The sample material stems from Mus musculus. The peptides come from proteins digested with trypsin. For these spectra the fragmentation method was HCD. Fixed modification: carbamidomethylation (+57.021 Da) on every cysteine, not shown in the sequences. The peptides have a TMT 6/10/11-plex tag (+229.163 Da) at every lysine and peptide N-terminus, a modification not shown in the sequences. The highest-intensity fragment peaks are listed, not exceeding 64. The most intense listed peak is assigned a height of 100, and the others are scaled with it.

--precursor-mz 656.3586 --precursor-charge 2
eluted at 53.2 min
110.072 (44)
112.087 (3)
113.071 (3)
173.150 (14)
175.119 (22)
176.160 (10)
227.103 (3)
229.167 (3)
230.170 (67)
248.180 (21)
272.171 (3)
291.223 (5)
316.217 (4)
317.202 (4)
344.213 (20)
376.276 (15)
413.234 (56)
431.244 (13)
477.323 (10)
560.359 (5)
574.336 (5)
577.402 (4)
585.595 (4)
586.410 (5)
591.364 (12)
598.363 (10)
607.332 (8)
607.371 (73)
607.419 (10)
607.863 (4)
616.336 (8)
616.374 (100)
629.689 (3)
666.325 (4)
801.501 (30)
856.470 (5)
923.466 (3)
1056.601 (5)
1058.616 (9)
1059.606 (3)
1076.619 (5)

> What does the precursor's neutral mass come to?
That works out to 1310.703 Da: (m/z − 1.00728) × 2.

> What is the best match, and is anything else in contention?
NS(+79.97)PINTK (99%)

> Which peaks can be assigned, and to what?
y1	376.276
y2	477.323
y3	591.364
y5	801.501
b1	344.213
y3-NH3	574.336
b2-H3PO4	413.234
a1	316.217
precursor-H3PO4^2+	607.371
tag ion	230.170

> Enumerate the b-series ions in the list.
b1.